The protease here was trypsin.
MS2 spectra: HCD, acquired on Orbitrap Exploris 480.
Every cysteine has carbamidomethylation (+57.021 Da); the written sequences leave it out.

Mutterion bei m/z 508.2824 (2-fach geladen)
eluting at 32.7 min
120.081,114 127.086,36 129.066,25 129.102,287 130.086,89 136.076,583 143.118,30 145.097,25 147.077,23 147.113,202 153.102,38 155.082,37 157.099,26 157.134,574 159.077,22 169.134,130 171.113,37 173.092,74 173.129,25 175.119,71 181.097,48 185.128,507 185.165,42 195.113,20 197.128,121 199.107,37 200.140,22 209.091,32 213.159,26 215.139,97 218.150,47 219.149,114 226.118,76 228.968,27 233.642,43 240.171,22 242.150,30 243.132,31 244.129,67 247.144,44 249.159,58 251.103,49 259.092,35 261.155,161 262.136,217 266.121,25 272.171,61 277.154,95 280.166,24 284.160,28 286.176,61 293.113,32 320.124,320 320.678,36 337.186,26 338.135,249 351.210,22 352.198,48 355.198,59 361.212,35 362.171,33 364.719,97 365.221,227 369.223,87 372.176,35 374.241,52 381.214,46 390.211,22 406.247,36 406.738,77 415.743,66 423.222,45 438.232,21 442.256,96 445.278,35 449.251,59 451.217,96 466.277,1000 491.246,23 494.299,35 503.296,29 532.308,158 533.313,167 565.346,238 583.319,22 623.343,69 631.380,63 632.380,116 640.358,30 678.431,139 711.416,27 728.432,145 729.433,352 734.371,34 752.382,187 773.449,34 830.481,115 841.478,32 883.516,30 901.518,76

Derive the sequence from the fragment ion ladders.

Since the precursor at m/z 508.2824 has charge 2+, its neutral mass is 1014.550 Da.

y ions read from the C-terminal end; the starting point is water plus a proton (19.018):
y1 175.119: +156.101 = R
y2 272.171: +97.052 = P
y3 369.223: +97.052 = P
y4 466.277: +97.054 = P
y5 565.346: +99.069 = V
y6 678.431: +113.085 = L/I
Gap between the last y ion and the whole peptide (MH+): 337.13 = a gap, left open

With a proton (1.007) as the starting point, the b ladder from the N-terminus reads:
b 338.135: +337.128 = a gap, left open
b 451.217: +113.082 = L/I

That gives [337.128 Da]LVPPPR; these steps do not settle the rest. Leu and Ile weigh the same, so both are written L.

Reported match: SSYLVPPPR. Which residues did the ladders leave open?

337.128 Da is SSY, whose residues add up to 337.127.
The whole peptide comes to 1014.550 Da, against 1014.550 measured.

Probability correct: 99%
Annotation: 136.076 imm(Y), 147.077 a2, 175.119 y1, 233.642 y4²⁺, 272.171 y2, 320.124 b3-H2O, 338.135 b3, 352.198 y3-NH3, 369.223 y3, 423.222 a4, 449.251 y4-NH3, 451.217 b4, 466.277 y4, 565.346 y5, 678.431 y6